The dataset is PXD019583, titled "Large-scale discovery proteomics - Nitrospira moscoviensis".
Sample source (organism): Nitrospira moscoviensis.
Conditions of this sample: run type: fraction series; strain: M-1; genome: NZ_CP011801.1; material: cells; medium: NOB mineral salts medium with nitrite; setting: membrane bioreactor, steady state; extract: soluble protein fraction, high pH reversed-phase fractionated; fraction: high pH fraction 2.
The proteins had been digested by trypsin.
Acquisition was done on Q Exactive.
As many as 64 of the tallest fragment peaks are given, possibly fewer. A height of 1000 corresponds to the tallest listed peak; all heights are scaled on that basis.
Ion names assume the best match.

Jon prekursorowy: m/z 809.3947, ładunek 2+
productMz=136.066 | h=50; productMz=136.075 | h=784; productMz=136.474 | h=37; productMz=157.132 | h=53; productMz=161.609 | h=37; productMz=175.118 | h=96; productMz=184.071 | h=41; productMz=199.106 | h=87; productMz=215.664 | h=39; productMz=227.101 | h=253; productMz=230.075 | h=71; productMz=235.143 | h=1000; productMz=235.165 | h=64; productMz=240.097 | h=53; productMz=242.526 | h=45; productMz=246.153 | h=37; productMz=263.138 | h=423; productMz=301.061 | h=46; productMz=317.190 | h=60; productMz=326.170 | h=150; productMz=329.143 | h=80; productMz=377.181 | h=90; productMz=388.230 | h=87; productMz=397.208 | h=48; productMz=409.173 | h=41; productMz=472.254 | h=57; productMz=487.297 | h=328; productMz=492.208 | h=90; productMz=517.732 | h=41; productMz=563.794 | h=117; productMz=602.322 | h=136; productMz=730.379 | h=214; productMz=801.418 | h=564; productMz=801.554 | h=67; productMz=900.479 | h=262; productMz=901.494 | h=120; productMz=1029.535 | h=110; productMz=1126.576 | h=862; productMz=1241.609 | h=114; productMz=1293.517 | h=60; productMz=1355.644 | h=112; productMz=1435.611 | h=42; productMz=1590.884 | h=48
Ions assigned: 235.143: a2, 1126.576: y11, 136.075: imm. Y, 801.418: y8, 263.138: b2, 487.297: y5, 900.479: y9, 227.101: int PE, 730.379: y7, 326.170: int PEV, 602.322: y6, 563.794: y11²⁺, 1241.609: y12, 1355.644: y13, 1029.535: y10, 175.118: y1, 377.181: b3, 492.208: b4, 388.230: y4, 199.106: int PE-CO, 329.143: int VND, 230.075: int ND, 317.190: y3, 397.208: int PEVA, 246.153: y2
Peptide call: YVNDPEVAQDVAAAR
Match confidence: confident
Modifications: none
Molecular formula: C69H108N20O25
Monoisotopic mass: 1616.7794 Da
Explained intensity: 87%
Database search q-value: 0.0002
Source protein: DUF547 domain-containing protein (NITMOv2_1014, A0A0K2G905)
Location: 243-257
Precursor neutral mass: 1616.775 Da